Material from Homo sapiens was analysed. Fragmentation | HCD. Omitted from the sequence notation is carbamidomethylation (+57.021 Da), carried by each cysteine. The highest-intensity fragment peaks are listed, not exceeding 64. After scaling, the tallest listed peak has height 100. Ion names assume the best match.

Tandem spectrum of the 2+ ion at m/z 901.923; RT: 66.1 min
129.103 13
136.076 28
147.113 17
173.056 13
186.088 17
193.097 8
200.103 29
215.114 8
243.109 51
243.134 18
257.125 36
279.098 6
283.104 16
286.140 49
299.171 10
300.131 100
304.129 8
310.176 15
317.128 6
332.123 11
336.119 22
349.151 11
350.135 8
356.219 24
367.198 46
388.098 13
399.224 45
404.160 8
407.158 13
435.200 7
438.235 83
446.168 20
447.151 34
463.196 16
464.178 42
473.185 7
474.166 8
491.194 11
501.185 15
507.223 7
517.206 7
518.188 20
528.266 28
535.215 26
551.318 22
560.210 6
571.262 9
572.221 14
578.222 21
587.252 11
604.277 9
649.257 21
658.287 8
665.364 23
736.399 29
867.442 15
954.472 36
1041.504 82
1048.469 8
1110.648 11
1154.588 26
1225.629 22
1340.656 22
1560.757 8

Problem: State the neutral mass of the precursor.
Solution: First m/z − 1.00728, then × 2: 1801.831 Da.

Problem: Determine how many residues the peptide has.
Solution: 17 residues.

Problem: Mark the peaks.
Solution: 147.113 -> y1 +K, 310.176 -> y2 +Y, 367.198 -> y3 +G, 438.235 -> y4 +A, 551.318 -> y5 +I, 665.364 -> y6 +N, 736.399 -> y7 +A, 867.442 -> y8 +M, 954.472 -> y9 +S, 1041.504 -> y10 +S, 1154.588 -> y11 +L, 1225.629 -> y12 +A, 1340.656 -> y13 +D, 243.109 -> b2 +[+43.0058]-AQ, 300.131 -> b3 +G, 463.196 -> b4 +Y, 578.222 -> b5 +D, 649.257 -> b6 +A, 129.103 -> y1-H2O, 283.104 -> b3-NH3, 446.168 -> b4-NH3, 560.210 -> b5-H2O, 215.114 -> a2, 435.200 -> a4, 186.088 -> internal-QG, 279.098 -> internal-YD, 299.171 -> internal-ANI, 317.128 -> internal-MAN, 336.119 -> internal-GYD, 349.151 -> internal-QGY, 350.135 -> internal-YDA, 404.160 -> internal-SMAN, 407.158 -> internal-GYDA, 464.178 -> internal-QGYD, 136.076 -> immonium Y

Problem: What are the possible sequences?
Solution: [+43.0058]-AQGYDALSSMANIAGYK
P(correct): 99%

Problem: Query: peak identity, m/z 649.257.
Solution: mz=649.257; ion=b6; description=the first 6 residues (AQGYDA), charge 1+

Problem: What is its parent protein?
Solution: NAD(P) transhydrogenase, mitochondrial (NNT, Q13423), residues 186 to 202.

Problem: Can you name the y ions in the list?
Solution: y1, y2, y3, y4, y5, y6, y7, y8, y9, y10, y11, y12 and y13.